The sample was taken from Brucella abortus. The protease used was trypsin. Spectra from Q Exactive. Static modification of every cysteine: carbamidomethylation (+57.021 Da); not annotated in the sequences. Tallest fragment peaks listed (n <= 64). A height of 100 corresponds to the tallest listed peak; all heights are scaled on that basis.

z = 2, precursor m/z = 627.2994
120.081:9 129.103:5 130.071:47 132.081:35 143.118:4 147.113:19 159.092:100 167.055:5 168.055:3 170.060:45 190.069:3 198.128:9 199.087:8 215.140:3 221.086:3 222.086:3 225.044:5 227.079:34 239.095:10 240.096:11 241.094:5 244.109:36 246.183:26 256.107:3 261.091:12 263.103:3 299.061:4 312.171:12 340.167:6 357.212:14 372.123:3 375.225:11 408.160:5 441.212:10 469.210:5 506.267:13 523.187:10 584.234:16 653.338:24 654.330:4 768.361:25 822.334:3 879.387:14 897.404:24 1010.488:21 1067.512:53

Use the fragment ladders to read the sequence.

Charge 2+ and m/z 627.2994 put the neutral mass of the precursor at 1252.584 Da.

The y series goes from the C-terminus, and its starting value is water plus a proton (19.018):
y1 147.113: +128.095 = K
y2 246.183: +99.070 = V
y3 375.225: +129.042 = E
y4 506.267: +131.042 = M
y5 653.338: +147.071 = F
y6 768.361: +115.023 = D
y7 897.404: +129.043 = E
y8 1010.488: +113.084 = L/I
y9 1067.512: +57.024 = G
Subtract the last y ion from the whole peptide (MH+): 186.08 = W

The matching peptide is WGLEDFMEVK; 1252.580 Da is its calculated mass. The ladders do not distinguish L from I.

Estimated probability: 99%
Assignments: imm. F 120.08, y_1-H2O 129.10, y_1 147.11, imm. W 159.09, b_2 244.11, y_2 246.18, ME internal 261.09, DF internal 263.10, y_3-H2O 357.21, y_3 375.23, FME internal 408.16, y_4 506.27, EDFM internal 523.19, y_5 653.34, y_6 768.36, y_7 897.40, y_8 1010.49, y_9 1067.51